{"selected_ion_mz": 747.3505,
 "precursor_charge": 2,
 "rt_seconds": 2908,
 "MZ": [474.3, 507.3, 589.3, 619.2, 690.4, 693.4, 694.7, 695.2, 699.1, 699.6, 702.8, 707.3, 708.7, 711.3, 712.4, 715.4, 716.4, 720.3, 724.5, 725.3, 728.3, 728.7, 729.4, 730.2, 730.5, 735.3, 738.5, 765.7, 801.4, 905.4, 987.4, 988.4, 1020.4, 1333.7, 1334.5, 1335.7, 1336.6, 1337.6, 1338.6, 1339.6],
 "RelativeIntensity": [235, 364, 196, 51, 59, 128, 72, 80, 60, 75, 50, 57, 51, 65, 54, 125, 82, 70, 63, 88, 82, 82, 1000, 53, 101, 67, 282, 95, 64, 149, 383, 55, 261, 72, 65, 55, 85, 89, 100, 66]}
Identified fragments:
474.3 y5
589.3 y6
801.4 y8
987.4 y9
507.3 b2
693.4 b3
905.4 b5
1020.4 b6
738.5 precursor-H2O(2+)
988.4 y9 M+1
Plausible peptides:
1) [TMTpro]-SDWPDDQGGGR, very likely, 90%
Elemental formula: C56[13C]7H93N17[15N]2O23; Monoisotopic mass: 1492.6867 Da; Precursor error: -0.2 ppm; Explained intensity: 40%; Protein's organism: Streptomyces formicae; Neutral mass: 1492.686 Da

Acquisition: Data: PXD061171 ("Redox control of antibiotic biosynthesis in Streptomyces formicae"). organism=Streptomyces formicae. Sample details: material: whole-cell biomass; medium: SFM agar; time: 5 days growth. The proteins had been digested by trypsin. MS2 spectra: CID, acquired on Orbitrap Eclipse. Fragment m/z values are accurate only to about 0.5.